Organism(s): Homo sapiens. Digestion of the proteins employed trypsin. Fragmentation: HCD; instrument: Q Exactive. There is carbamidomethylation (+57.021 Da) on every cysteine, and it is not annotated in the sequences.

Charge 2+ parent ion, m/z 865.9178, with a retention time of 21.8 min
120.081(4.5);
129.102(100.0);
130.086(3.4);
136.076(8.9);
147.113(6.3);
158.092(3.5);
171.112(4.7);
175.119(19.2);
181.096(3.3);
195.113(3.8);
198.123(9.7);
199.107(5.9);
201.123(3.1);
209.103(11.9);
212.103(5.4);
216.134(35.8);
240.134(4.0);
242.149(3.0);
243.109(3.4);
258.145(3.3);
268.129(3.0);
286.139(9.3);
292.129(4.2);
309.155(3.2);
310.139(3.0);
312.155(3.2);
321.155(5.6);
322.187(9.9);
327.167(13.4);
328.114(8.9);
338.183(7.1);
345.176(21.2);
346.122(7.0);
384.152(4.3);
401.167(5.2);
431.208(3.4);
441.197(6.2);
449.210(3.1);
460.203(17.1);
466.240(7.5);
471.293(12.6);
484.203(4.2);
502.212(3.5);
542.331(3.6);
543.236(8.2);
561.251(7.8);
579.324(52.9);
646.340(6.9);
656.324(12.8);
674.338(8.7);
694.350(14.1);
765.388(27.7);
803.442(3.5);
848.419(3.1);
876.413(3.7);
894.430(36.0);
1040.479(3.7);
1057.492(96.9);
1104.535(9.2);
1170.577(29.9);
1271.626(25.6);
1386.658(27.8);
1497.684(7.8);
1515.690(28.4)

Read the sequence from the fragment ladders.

The precursor appears at m/z 865.9178 with charge 2+; its neutral mass is 1729.821 Da.

y series read C-terminus first; origin at water plus a proton (19.018):
y1 175.119: +156.101 = R
y2 338.183: +163.064 = Y
y3 466.240: +128.057 = Q
y4 579.324: +113.084 = L/I
y5 694.350: +115.026 = D
y6 765.388: +71.038 = A
y7 894.430: +129.042 = E
y8 1057.492: +163.062 = Y
y9 1170.577: +113.085 = L/I
y10 1271.626: +101.049 = T
y11 1386.658: +115.032 = D
y12 1515.690: +129.032 = E
Whole peptide (MH+) minus the last y ion: 215.14 = possibly K + S

Reading from the N-terminal end, the b series starts at a proton (1.007):
b2 216.134: +215.127 = possibly K + S
b3 345.176: +129.042 = E
b4 460.203: +115.027 = D
b5 561.251: +101.048 = T
b6 674.338: +113.087 = L/I

Together the steps give {215.127}EDTLYEADLQYR, with each open stretch written as its mass. Each L may be isoleucine.

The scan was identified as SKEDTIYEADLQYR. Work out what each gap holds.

215.127 Da is SK, whose residues add up to 215.127.
Total: 1729.816 Da calculated, 1729.821 Da from the precursor.

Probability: 99%
Ions assigned:
| m/z | ion |
|---|---|
| 136.076 | immonium Y |
| 158.092 | y1-NH3 |
| 175.119 | y1 |
| 198.123 | b2-H2O |
| 199.107 | b2-NH3 |
| 216.134 | b2 |
| 240.134 | KE-H2O internal |
| 242.149 | LQ internal |
| 258.145 | KE internal |
| 292.129 | QY internal |
| 321.155 | y2-NH3 |
| 327.167 | b3-H2O |
| 328.114 | EDT-H2O internal |
| 338.183 | y2 |
| 345.176 | b3 |
| 346.122 | EDT internal |
| 449.210 | y3-NH3 |
| 460.203 | b4 |
| 466.240 | y3 |
| 543.236 | b5-H2O |
| 561.251 | b5 |
| 579.324 | y4 |
| 646.340 | a6 |
| 656.324 | b6-H2O |
| 674.338 | b6 |
| 694.350 | y5 |
| 765.388 | y6 |
| 876.413 | y7-H2O |
| 894.430 | y7 |
| 1057.492 | y8 |
| 1170.577 | y9 |
| 1271.626 | y10 |
| 1386.658 | y11 |
| 1497.684 | y12-H2O |
| 1515.690 | y12 |